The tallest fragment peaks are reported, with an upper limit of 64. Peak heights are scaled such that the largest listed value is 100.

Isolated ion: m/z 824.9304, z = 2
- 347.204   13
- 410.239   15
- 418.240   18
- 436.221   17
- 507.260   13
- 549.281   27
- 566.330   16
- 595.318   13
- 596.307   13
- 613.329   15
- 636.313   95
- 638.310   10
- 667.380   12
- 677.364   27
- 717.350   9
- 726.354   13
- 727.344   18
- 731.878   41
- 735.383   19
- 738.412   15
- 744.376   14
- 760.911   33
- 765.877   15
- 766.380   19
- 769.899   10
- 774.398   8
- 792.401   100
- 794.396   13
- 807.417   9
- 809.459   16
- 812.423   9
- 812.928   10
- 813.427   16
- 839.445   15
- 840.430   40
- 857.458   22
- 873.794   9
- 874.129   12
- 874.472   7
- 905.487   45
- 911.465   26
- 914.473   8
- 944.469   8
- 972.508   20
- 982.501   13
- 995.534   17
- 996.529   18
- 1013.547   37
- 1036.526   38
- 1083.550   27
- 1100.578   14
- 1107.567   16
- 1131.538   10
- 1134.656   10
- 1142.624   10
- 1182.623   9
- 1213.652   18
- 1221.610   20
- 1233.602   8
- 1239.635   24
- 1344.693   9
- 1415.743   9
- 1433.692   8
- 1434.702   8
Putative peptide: SVLGANAMLGVSMATAR - secure
PTMs: none | Mass error: +1.6 ppm | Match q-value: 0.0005 | Neutral mass: 1647.846 Da | Stretches of unproven order: S1-V2, L3-A5, T15-R17
Fragment ions: y3 (347.204), y4 (418.240), y5 (549.281), y6 (636.313), y7 (735.383), y8 (792.401), y9 (905.487), y10 (1036.526), y11 (1107.567), y12 (1221.610), y15^2 (731.878), b7 (613.329), b8 (744.376), b9 (857.458), b10 (914.473), b11 (1013.547), b12 (1100.578), y8-18 (774.398), y13-17^2 (638.310), b5-18 (410.239), b7-18 (595.318), b7-17 (596.307), b8-18 (726.354), b8-17 (727.344), b9-18 (839.445), b9-17 (840.430), b11-18 (995.534), b11-17 (996.529), b12-17 (1083.550)

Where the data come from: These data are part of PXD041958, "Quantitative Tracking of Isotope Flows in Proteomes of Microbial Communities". The sample: organism: acid mine drainage microbial community; material: biofilm; time: time point 0; setting: laboratory bioreactor, 40 °C, aerobic. Proteolytic enzyme: trypsin. Peptides were fragmented with CID and the spectra were recorded on LTQ Orbitrap Velos.